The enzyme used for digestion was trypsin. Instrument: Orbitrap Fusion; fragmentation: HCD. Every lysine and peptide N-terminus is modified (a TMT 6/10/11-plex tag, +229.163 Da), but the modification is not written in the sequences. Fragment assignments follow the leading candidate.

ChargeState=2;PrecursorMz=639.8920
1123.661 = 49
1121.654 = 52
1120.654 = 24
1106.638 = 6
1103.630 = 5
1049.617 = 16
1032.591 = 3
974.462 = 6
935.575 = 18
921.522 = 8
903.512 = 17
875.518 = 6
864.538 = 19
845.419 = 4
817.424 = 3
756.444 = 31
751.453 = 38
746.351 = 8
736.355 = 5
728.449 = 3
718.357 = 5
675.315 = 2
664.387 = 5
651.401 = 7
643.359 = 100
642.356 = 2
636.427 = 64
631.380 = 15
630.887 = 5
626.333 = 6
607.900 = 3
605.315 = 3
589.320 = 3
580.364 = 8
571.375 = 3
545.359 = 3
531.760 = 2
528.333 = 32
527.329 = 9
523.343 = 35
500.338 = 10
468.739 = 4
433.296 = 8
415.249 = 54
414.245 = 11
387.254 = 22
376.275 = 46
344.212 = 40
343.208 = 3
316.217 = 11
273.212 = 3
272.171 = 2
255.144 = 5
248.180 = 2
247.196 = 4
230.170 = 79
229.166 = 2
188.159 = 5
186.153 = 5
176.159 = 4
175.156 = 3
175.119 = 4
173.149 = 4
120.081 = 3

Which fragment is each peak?
376.275 [y1]; 523.343 [y2]; 636.427 [y3]; 751.453 [y4]; 864.538 [y5]; 935.575 [y6]; 344.212 [b1]; 415.249 [b2]; 528.333 [b3]; 643.359 [b4]; 756.444 [b5]; 903.512 [b6]; 626.333 [b4-NH3]; 316.217 [a1]; 387.254 [a2]; 500.338 [a3]; 728.449 [a5]; 875.518 [a6]; 630.887 [precursor-H2O++]; 631.380 [precursor-NH3++]; 120.081 [imm. F]; 230.170 [whole tag]

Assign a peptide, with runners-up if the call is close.
NAIDLFK (prob. 99%)

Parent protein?
ALG-2 interacting protein X (ALiX, Q9VB05), residues 281 to 287.